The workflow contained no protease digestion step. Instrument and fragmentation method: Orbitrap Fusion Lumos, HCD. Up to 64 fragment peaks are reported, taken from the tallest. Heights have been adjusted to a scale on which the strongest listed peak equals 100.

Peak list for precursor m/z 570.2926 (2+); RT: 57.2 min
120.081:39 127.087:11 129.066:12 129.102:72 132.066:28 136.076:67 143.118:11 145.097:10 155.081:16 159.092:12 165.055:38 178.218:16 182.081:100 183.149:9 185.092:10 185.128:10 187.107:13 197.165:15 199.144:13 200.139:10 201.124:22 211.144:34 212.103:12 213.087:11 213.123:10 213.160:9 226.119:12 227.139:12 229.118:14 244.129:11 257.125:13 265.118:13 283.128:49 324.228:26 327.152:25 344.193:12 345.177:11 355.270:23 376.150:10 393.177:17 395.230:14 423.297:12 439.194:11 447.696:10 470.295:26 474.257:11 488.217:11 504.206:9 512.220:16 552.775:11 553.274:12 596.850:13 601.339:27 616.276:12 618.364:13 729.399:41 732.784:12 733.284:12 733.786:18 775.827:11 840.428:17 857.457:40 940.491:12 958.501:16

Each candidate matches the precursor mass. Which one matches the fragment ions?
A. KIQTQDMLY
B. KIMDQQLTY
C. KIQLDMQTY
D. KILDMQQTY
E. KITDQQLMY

Answer: D
Series b and y, matched ions: 2 for A, 4 for B, 5 for C, 8 for D and 2 for E.

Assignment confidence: secure, 99%
Peak annotations:
- immonium Y, 136.076
- y1, 182.081
- b4-NH3²⁺, 227.139
- y2-H2O, 265.118
- y2, 283.128
- b3, 355.270
- y3-H2O, 393.177
- b4, 470.295
- LDMQ internal, 488.217
- b5, 601.339
- b6, 729.399
- b7-NH3, 840.428
- b7, 857.457
- b8-H2O, 940.491
- b8, 958.501